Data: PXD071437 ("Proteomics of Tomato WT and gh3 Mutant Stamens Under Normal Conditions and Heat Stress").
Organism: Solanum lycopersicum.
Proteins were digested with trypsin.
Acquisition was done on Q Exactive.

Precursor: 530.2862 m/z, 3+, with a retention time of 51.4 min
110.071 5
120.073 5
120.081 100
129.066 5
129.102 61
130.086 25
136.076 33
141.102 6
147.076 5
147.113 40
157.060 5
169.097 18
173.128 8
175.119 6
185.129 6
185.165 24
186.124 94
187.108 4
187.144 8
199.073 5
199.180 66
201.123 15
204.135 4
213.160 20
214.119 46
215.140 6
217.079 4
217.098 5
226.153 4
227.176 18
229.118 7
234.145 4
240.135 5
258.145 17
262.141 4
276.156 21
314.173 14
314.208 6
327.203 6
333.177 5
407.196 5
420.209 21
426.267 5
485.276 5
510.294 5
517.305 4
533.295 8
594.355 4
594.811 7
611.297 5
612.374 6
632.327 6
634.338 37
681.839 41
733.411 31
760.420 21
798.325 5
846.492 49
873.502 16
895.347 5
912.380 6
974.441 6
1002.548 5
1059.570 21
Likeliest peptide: LLSSEGELKDQLEK
ID confidence: very high
Molecular formula: C68H117N17O26
Monoisotopic mass: 1587.8356 Da
Precursor mass error: +0.8 ppm
Matched intensity: 36%
Protein match: 4-alpha-glucanotransferase (LOC101250983, A0A3Q7GX01)
Residues: 190-203
Protein's organism: Solanum lycopersicum
Measured neutral mass: 1587.837 Da
Labelled peaks: y1 = 147.113 | y2 = 276.156 | y4 = 517.305 | y5 = 632.327 | y6 = 760.420 | y7 = 873.502 | y8 = 1002.548 | y9 = 1059.570 | y10²⁺ = 594.811 | y12²⁺ = 681.839 | b2 = 227.176 | b3 = 314.208 | y1-H2O = 129.102 | y1-NH3 = 130.086 | y2-H2O = 258.145 | a2 = 199.180 | LKDQ internal = 485.276
Probable second peptide in the scan: NVIVTISADK (2+), giving b2 = 214.119 | y2 = 262.141 | b3 = 327.203 | y3 = 333.177 | y4 = 420.209 | y5 = 533.295 | y6 = 634.338 | y7 = 733.411 | y8 = 846.492